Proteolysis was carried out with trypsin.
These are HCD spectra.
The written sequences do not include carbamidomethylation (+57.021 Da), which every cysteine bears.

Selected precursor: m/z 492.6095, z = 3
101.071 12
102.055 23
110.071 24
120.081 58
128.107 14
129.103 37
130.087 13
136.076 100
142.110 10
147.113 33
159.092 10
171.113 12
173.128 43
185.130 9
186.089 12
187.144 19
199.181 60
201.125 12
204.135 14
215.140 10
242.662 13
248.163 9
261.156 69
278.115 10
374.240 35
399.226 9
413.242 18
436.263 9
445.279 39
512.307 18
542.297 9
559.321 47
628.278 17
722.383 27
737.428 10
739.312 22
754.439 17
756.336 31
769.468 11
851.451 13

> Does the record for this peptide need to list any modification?
Yes: acetylation on the N-terminus.

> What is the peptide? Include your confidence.
[Acetyl]-LKEVLEYNAIGGK
Chance of being right: 99%

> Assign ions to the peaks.
147.113 y1 | 204.135 y2 | 261.156 y3 | 374.240 y4 | 445.279 y5 | 559.321 y6 | 722.383 y7 | 413.242 b3 | 512.307 b4 | 754.439 b6 | 129.103 y1-H2O | 130.087 y1-NH3 | 542.297 y6-NH3 | 128.107 a1 | 171.113 int. IG | 185.130 int. AI | 186.089 int. NA | 278.115 int. YN | 102.055 imm(E) | 136.076 imm(Y)